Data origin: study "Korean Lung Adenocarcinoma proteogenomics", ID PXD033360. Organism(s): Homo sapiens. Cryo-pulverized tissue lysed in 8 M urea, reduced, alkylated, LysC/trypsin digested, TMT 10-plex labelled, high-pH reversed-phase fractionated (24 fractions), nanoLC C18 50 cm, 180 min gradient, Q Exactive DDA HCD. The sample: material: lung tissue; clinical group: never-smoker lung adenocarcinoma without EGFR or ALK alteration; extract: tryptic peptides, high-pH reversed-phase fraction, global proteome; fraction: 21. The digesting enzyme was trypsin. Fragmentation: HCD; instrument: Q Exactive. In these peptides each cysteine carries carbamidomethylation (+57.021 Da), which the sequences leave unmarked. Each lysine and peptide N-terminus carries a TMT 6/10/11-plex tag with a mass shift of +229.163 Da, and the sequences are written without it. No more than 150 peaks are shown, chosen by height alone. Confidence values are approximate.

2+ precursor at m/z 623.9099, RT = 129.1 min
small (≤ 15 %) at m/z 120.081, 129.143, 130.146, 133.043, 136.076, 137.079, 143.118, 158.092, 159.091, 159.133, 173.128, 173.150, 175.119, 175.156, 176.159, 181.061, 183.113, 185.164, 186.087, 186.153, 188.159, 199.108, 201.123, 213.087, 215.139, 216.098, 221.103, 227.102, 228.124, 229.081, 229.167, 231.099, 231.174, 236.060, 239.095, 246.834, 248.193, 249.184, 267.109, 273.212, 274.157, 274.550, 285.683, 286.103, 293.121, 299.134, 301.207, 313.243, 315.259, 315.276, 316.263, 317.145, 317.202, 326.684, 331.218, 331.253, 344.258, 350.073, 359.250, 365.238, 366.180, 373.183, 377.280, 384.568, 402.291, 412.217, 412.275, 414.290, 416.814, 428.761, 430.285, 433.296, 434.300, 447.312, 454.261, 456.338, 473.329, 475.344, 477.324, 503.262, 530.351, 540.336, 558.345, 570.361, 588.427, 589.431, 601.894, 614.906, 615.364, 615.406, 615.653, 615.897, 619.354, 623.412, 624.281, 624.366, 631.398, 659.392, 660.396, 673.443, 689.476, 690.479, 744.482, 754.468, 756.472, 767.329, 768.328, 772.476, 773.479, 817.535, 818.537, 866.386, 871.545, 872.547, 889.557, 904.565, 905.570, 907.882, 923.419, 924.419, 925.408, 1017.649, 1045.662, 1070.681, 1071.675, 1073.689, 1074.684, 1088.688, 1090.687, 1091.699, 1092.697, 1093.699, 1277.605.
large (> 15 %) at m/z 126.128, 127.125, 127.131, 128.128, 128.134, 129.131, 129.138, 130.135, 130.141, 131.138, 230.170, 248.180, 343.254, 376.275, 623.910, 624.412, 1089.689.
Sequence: LSQTLVK [confident, 99%]
PTMs: only the fixed ones
Formula: C51[13C]8H105N11[15N]2O15
Theoretical neutral mass: 1245.8062 Da
Matched intensity: 76%
Protein match: Centrosomal protein of 170 kDa protein B (CEP170B, Q9Y4F5)
Position in protein: 1329-1335
Organism: Homo sapiens
Measured neutral mass: 1245.805 Da
Fragment assignments: reporter = 126.128 | reporter = 127.125 | reporter = 127.131 | reporter = 128.128 | reporter = 128.134 | reporter = 129.131 | reporter = 129.138 | reporter = 129.143 | reporter = 130.135 | reporter = 130.141 | reporter = 130.146 | reporter = 131.138 | int(TL) = 215.139 | int(SQ) = 216.098 | cleaved tag = 230.170 | cleaved tag isotope = 231.174 | int(SQT-18) = 299.134 | a1 = 315.259 | a1 isotope = 316.263 | int(SQT) = 317.145 | b1 = 343.254 | b1 isotope = 344.258 | y1-17 = 359.250 | y1 = 376.275 | y1 isotope = 377.280 | a2 = 402.291 | b2-18 = 412.275 | b2 = 430.285 | y2 = 475.344 | a3 = 530.351 | b3-18 = 540.336 | b3 = 558.345 | y3 = 588.427 | y3 isotope = 589.431 | p-18(2+) = 614.906 | p-18(2+) isotope = 615.406 | p(2+) = 623.910 | p(2+) isotope = 624.412 | a4 = 631.398 | b4 = 659.392 | b4 isotope = 660.396 | y4 = 689.476 | y4 isotope = 690.479 | a5 = 744.482 | b5-18 = 754.468 | b5 = 772.476 | b5 isotope = 773.479 | y5 = 817.535 | y5 isotope = 818.537 | b6 = 871.545 | b6 isotope = 872.547 | y6 = 904.565 | y6 isotope = 905.570